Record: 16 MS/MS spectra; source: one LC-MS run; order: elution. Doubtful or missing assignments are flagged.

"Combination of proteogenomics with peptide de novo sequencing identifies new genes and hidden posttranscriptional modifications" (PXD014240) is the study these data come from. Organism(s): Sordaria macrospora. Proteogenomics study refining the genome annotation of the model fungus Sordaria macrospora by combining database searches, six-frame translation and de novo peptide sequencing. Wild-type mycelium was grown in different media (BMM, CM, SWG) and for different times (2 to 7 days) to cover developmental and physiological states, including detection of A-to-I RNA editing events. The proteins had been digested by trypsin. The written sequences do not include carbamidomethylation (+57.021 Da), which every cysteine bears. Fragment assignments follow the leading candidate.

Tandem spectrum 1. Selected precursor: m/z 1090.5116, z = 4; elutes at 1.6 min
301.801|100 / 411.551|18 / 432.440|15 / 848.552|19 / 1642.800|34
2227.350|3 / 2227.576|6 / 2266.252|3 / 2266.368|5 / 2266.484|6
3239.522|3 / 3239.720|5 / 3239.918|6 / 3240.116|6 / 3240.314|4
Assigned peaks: no assignments
Interpretation: unidentified

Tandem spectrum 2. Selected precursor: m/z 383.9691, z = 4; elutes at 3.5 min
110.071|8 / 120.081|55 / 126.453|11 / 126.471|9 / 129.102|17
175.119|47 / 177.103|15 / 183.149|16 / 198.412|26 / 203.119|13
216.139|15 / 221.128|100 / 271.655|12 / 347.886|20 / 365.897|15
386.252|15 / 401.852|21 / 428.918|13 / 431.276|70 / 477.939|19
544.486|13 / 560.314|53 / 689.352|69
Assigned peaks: 221.128 (a2), 431.276 (y4), 689.352 (y6), 120.081 (imm. F), 560.314 (y5), 175.119 (y1), 477.939 (y12(3+)), 216.139 (y4(2+)), 386.252 (internal TRK), 428.918 (y11(3+)), 271.655 (y5-H2O(2+))
Interpretation: TFTRKPIEEGAKR 0.95
PTMs: none; Calculated monoisotopic mass: 1531.8471 Da; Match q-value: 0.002

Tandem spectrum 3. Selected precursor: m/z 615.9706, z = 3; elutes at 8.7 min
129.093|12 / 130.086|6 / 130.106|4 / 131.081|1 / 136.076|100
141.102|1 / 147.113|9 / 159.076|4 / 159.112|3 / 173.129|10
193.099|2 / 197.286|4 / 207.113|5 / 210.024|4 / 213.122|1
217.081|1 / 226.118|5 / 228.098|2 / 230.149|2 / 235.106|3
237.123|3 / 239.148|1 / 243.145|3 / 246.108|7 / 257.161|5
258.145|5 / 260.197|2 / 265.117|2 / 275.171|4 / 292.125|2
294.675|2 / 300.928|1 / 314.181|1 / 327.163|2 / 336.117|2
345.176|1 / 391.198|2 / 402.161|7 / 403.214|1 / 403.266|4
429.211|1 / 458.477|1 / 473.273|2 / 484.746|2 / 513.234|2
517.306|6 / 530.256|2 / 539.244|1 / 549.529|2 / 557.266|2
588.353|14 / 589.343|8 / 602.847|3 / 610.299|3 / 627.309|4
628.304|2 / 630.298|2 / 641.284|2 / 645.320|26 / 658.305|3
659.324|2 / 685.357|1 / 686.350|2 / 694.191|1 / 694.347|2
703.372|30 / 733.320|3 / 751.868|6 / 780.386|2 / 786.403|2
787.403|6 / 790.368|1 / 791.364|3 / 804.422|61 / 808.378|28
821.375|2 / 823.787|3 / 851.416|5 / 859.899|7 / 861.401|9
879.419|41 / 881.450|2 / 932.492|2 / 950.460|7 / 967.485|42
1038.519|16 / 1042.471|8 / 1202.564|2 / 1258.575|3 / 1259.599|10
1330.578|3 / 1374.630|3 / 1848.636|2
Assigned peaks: no assignments
Interpretation: unidentified

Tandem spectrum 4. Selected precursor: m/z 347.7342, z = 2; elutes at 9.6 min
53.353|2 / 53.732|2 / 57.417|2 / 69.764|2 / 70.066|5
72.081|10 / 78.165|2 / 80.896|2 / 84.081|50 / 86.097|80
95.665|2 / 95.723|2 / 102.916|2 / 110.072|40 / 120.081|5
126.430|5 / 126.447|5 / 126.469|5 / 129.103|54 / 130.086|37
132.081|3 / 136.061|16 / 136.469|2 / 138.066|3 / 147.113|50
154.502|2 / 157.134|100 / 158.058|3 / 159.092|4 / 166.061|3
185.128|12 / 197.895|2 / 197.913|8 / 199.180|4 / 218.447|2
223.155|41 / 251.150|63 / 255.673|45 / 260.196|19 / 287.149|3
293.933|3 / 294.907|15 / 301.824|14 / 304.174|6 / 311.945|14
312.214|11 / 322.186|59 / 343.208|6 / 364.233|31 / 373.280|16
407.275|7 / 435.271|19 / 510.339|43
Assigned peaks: no assignments
Interpretation: unknown

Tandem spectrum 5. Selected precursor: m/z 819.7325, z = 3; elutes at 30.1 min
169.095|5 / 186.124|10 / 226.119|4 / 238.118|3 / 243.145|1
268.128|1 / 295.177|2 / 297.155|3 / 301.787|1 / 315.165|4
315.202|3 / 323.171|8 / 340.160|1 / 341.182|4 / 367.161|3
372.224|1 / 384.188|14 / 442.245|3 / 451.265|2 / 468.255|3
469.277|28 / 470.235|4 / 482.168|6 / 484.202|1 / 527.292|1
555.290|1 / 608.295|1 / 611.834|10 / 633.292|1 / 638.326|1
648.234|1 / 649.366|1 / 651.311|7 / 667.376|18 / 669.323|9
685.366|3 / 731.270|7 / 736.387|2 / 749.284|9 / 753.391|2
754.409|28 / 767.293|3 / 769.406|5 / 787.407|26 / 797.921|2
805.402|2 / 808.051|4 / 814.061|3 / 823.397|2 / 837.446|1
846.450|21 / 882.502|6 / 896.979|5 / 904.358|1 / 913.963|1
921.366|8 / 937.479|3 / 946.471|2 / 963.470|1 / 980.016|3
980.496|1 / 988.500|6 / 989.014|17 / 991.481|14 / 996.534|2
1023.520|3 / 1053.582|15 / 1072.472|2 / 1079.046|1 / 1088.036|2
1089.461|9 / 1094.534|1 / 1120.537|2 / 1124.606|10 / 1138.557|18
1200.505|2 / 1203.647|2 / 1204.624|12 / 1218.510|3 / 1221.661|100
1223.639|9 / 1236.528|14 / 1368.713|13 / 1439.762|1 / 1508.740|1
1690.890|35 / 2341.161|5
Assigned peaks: no assignments
Interpretation: not identified

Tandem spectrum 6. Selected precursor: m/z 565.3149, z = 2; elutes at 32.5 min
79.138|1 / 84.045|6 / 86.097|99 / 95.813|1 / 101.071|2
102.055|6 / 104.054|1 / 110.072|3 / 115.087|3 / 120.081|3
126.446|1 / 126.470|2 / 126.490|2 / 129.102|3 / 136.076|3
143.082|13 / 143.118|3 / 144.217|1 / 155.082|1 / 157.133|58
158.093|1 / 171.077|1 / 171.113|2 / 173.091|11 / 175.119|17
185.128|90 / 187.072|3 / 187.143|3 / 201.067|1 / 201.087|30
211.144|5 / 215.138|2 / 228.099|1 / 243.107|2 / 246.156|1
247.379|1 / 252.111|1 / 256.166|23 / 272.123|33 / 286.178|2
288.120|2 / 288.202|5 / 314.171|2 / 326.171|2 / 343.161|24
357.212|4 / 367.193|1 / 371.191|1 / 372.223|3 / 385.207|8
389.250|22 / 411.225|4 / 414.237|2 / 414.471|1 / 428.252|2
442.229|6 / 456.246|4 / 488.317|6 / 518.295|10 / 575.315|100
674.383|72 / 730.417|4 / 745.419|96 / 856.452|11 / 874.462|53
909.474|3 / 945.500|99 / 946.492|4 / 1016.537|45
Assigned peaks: no assignments
Interpretation: unassigned

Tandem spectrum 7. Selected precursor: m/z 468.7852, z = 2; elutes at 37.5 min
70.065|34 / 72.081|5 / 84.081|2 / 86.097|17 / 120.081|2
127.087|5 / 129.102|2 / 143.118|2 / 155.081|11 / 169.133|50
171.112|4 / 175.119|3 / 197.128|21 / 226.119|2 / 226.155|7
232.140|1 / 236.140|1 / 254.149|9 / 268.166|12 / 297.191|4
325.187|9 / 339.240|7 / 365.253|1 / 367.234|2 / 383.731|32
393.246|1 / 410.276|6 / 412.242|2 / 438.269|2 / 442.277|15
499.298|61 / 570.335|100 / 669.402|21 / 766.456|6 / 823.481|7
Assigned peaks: no assignments
Interpretation: unassigned

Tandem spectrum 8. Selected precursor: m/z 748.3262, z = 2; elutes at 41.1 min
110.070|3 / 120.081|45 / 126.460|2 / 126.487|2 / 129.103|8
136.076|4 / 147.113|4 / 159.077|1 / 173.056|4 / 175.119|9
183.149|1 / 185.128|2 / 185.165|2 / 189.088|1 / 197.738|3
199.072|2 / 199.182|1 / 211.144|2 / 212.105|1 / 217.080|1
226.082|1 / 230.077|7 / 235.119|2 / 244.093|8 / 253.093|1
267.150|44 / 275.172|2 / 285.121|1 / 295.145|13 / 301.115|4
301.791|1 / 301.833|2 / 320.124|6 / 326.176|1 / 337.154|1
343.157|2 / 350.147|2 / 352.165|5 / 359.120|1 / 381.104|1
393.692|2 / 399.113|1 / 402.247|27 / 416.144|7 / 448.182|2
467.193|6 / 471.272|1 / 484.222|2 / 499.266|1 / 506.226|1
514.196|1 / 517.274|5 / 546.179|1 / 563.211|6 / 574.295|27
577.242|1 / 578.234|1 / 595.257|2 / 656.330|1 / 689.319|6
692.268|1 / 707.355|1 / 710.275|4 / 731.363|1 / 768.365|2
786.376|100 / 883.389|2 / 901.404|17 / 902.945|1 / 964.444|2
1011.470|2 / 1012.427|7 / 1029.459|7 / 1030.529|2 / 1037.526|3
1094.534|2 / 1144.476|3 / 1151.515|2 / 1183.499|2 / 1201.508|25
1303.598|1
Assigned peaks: no assignments
Interpretation: unidentified

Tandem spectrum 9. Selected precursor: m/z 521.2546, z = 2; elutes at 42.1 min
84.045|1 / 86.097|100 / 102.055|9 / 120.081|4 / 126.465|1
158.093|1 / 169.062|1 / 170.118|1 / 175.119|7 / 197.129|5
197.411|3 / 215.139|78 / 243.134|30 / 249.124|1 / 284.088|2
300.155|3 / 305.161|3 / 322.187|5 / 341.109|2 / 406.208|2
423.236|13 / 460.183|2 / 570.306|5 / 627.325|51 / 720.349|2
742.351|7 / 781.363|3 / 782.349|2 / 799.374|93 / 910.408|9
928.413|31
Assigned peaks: 86.097 (imm. L/I), 799.374 (y7), 215.139 (a2), 928.413 (y8), 243.134 (b2), 910.408 (y8-H2O), 102.055 (imm. E), 175.119 (y1), 322.187 (y2), 120.081 (imm. F), 781.363 (y7-H2O), 305.161 (y2-NH3), 782.349 (y7-NH3), 158.093 (y1-NH3), 84.045 (imm. E-H2O)
Interpretation: LEDAGYAFR 0.80 / none of these 0.20

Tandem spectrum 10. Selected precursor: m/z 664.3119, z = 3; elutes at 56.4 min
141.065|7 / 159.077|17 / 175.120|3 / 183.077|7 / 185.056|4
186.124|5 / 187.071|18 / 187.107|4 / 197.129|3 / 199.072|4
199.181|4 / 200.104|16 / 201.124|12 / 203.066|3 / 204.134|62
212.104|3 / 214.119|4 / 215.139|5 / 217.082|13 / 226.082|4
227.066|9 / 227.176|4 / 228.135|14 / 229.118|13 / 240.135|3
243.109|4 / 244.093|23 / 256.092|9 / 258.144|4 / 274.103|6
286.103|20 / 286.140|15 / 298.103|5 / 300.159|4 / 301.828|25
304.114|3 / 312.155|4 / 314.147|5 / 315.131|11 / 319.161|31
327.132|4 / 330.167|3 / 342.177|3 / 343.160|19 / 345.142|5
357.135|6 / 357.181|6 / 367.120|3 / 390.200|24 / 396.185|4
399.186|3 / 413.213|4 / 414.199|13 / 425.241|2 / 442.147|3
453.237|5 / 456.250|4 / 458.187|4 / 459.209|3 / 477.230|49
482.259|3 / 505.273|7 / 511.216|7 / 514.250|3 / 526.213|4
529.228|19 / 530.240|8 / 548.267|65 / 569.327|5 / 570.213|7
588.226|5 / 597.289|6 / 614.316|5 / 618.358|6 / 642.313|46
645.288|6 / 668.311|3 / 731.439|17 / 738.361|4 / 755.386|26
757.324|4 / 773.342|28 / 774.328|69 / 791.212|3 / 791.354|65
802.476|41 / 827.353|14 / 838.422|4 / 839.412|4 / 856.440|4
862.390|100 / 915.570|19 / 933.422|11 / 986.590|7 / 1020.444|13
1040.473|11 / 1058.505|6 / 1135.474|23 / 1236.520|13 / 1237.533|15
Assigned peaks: no assignments
Interpretation: not identified
Part of the spectrum fits: VNQAIALLTTGAR, charge 2, m/z 664.39; its peaks: 175.120 (y1), 214.119 (b2), 342.177 (b3), 413.213 (b4), 505.273 (y5), 618.358 (y6), 731.439 (y7), 802.476 (y8)

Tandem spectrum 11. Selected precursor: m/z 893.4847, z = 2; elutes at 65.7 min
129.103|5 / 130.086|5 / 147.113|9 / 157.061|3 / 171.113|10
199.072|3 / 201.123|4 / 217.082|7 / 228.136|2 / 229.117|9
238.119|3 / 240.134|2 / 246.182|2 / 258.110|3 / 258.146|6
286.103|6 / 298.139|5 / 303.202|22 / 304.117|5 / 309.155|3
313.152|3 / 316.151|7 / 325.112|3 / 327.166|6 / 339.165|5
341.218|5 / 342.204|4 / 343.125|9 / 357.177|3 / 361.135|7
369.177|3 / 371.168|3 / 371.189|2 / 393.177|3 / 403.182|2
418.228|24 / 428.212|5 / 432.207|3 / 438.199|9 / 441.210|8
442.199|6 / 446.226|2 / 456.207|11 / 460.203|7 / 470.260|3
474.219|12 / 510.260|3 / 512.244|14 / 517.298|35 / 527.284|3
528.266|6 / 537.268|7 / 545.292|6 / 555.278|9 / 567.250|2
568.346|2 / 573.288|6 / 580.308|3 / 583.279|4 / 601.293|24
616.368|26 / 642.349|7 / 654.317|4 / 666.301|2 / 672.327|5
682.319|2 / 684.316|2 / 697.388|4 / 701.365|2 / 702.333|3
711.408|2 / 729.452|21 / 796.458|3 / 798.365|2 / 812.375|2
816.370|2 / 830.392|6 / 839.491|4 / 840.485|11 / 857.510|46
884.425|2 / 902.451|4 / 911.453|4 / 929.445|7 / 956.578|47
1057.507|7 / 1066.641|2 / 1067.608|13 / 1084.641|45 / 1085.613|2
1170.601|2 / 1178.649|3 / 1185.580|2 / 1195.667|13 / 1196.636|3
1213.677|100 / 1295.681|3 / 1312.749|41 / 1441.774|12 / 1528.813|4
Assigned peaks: no assignments
Interpretation: not identified

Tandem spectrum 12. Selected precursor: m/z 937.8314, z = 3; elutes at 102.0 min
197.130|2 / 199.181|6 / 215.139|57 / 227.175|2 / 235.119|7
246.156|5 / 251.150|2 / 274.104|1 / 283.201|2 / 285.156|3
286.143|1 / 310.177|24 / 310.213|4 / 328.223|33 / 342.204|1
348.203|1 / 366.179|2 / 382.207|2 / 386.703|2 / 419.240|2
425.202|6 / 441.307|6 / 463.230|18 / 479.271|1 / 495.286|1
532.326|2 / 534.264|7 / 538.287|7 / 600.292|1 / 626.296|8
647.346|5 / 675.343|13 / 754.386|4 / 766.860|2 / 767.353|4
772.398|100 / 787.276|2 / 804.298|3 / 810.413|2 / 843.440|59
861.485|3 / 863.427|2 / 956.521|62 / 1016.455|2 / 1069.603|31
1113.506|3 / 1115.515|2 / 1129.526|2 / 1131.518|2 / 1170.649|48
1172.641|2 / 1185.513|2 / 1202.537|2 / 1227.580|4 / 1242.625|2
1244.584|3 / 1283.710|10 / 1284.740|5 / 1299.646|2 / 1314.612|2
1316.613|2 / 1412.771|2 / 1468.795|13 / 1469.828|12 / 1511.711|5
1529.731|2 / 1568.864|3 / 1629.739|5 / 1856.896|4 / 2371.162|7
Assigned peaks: no assignments
Interpretation: unassigned

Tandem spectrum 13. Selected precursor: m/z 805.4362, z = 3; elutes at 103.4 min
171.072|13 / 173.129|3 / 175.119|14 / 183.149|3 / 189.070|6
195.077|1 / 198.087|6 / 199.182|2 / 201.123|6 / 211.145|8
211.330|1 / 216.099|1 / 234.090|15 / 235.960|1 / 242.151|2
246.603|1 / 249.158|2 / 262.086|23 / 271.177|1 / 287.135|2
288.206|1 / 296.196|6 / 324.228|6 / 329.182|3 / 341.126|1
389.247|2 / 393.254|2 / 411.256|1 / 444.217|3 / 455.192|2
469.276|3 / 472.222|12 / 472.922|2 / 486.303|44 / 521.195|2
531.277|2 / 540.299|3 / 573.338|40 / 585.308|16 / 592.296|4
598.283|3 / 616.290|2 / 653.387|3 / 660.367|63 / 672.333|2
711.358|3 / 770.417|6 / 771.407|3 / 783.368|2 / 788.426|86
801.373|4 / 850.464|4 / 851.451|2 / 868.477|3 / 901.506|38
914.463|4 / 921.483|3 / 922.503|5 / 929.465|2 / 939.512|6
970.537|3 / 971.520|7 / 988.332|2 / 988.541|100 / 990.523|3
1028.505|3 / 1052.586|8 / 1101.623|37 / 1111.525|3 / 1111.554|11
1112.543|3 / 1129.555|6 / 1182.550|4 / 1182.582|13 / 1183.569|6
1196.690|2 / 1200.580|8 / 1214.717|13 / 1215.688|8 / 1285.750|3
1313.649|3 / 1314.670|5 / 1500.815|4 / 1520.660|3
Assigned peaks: no assignments
Interpretation: no confident match

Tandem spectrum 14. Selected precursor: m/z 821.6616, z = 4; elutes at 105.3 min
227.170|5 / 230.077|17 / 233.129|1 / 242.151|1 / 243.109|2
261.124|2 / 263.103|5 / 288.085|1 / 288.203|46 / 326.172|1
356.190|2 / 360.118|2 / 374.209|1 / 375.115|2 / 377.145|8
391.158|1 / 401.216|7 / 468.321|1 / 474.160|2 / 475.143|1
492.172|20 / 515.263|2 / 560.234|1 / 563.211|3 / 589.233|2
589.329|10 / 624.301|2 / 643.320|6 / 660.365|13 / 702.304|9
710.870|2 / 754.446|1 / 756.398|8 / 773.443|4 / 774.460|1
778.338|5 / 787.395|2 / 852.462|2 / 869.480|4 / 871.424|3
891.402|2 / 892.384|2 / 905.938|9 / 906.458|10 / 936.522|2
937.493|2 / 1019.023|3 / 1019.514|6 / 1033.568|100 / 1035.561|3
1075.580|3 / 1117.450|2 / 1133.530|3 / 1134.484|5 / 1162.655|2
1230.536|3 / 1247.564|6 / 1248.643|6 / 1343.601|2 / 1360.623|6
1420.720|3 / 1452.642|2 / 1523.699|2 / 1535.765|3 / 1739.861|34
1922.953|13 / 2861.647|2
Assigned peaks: no assignments
Interpretation: no peptide assigned

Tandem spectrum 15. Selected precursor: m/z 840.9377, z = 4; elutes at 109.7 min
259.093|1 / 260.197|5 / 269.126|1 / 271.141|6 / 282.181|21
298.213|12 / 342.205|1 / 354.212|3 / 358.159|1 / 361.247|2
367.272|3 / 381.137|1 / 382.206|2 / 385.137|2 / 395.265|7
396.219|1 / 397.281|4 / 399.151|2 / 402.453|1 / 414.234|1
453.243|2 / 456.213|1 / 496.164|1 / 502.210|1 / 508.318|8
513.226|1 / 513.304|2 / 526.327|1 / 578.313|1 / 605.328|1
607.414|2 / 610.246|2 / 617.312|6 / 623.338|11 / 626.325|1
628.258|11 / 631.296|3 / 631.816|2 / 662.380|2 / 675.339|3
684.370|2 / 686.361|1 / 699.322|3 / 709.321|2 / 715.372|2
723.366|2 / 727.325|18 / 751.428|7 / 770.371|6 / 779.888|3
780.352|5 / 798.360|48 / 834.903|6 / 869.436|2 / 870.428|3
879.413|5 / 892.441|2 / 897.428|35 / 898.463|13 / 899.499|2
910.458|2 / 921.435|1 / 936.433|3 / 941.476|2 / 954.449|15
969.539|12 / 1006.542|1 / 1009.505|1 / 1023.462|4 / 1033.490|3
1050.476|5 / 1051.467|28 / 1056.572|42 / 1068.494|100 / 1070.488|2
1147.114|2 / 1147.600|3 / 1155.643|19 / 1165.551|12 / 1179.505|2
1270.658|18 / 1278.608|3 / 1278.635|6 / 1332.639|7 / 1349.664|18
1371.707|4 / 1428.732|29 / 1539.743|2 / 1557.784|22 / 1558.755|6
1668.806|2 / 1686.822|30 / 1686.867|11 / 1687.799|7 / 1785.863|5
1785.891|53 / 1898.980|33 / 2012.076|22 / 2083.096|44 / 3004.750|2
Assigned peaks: no assignments
Interpretation: no confident match

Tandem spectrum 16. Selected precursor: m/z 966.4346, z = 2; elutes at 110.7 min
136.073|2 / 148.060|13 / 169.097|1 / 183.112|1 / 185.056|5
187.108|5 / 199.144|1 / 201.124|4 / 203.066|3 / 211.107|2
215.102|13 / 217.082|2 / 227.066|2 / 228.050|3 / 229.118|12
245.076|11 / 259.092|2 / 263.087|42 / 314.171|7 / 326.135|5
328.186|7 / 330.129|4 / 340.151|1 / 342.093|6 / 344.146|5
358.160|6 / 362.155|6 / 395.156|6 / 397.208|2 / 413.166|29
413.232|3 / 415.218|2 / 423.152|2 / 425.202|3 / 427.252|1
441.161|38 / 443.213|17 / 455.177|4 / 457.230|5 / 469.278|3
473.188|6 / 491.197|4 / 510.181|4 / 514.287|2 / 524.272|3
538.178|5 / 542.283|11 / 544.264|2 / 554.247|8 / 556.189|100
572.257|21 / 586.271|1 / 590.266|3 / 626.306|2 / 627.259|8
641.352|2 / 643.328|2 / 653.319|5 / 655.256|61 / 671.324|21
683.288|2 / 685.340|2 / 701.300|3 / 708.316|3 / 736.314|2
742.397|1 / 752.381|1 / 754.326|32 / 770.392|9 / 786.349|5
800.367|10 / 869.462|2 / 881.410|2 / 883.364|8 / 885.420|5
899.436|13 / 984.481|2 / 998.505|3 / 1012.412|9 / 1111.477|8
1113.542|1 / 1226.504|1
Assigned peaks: no assignments
Interpretation: unassigned